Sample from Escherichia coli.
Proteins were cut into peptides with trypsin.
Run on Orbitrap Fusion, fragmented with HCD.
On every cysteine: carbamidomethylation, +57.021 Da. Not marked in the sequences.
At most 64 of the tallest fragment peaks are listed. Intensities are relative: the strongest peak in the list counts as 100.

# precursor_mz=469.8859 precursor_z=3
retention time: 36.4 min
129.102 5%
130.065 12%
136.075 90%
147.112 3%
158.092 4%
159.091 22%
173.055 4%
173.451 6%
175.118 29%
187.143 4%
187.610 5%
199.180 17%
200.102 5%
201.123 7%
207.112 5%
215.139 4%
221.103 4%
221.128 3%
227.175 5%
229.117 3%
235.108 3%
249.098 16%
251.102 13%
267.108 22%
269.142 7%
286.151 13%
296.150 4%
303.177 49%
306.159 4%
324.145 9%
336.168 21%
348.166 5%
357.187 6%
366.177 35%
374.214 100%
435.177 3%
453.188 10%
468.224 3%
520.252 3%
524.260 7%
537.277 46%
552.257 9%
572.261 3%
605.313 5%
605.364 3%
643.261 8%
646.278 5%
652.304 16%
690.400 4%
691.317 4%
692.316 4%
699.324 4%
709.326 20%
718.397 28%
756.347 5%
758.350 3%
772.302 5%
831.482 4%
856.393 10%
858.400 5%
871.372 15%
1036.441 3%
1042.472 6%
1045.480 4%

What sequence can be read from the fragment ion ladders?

The precursor has m/z 469.8859 and charge 3+, which gives a neutral mass of 1406.636 Da.

y ladder, starting at 19.018 for water plus a proton, read from the C-terminus:
y1 175.118: +156.100 = R
y2 303.177: +128.059 = Q
y3 374.214: +71.037 = A
y4 537.277: +163.063 = Y
y5 652.304: +115.027 = D
y6 709.326: +57.022 = G
y7 856.393: +147.067 = F
y8 1042.472: +186.079 = W
Step from the final y ion to the whole peptide (MH+): 365.17 = an unread stretch

b series, read from the N-terminus, starting from a proton (1.007):
b2 229.117: +228.110 = tentatively D + L/I, or E + V, or M + P, order unknown
b3 366.177: +137.060 = H
b4 552.257: +186.080 = W
b5 699.324: +147.067 = F
b6 756.347: +57.023 = G
b7 871.372: +115.025 = D

What the steps support is {228.110}HWFGDYAQR; they leave the rest open.

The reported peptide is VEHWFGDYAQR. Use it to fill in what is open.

VE weighs 228.111, for the gap of 228.110.
Total: 1406.637 Da calculated, 1406.636 Da from the precursor.

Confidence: 99%
Assignments: [(136.08, "Imm-Y"), (158.09, "y1-17"), (159.09, "Imm-W"), (173.06, "internal GD"), (175.12, "y1"), (187.61, "y3^2+"), (200.10, "internal AQ"), (201.12, "a2"), (207.11, "internal YA-28"), (229.12, "b2"), (235.11, "internal YA"), (249.10, "internal EH-18"), (267.11, "internal EH"), (269.14, "y4^2+"), (286.15, "y2-17"), (296.15, "internal HW-28"), (303.18, "y2"), (324.15, "internal HW"), (348.17, "b3-18"), (357.19, "y3-17"), (366.18, "b3"), (374.21, "y3"), (435.18, "internal EHW-18"), (453.19, "internal EHW"), (520.25, "y4-17"), (524.26, "a4"), (537.28, "y4"), (552.26, "b4"), (646.28, "y10-17^2+"), (652.30, "y5"), (691.32, "y6-18"), (699.32, "b5"), (709.33, "y6"), (756.35, "b6"), (856.39, "y7"), (871.37, "b7"), (1042.47, "y8")]